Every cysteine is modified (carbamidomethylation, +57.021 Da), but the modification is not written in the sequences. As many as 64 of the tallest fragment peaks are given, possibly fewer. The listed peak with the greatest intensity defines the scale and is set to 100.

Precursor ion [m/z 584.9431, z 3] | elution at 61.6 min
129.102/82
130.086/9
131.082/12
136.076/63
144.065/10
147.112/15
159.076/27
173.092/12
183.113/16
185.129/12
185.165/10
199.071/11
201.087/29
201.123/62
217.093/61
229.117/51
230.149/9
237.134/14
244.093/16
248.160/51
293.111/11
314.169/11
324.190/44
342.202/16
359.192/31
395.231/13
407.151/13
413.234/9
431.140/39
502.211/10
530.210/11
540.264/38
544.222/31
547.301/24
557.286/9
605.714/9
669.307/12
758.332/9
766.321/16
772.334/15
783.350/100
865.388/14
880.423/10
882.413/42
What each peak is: 147.112 y1, 248.160 y2, 540.264 y4, 669.307 y5, 783.350 y6, 882.413 y7, 229.117 b2, 342.202 b3, 413.234 b4, 772.334 b7, 129.102 y1-H2O, 130.086 y1-NH3, 230.149 y2-H2O, 359.192 y3-H2O, 766.321 y6-NH3, 865.388 y7-NH3, 324.190 b3-H2O, 395.231 b4-H2O, 201.123 a2, 173.092 internal-AE-CO, 185.129 internal-IA, 201.087 internal-AE, 244.093 internal-NE, 293.111 internal-EY, 314.169 internal-IAE, 431.140 internal-AEDD, 136.076 immonium Y
Call: EVIAEDDVVNEYETK
Confidence: very high
Other possibilities: none close
Modified residues: none
Chemical formula: C75H117N17O31
Calculated monoisotopic mass: 1751.8101 Da
Backbone bonds with an ion: 10 of 14
Precursor neutral mass: 1751.807 Da
Order not shown by the fragments: E1-V2, E5-D7, Y12-E13

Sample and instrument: Organism(s): Streptococcus mutans serotype C. Experimental condition: material: cytoplasmic membrane; medium: Terleckyj defined medium; genotype: srtA deletion. The proteins underwent trypsin digestion. Acquired on Q Exactive HF.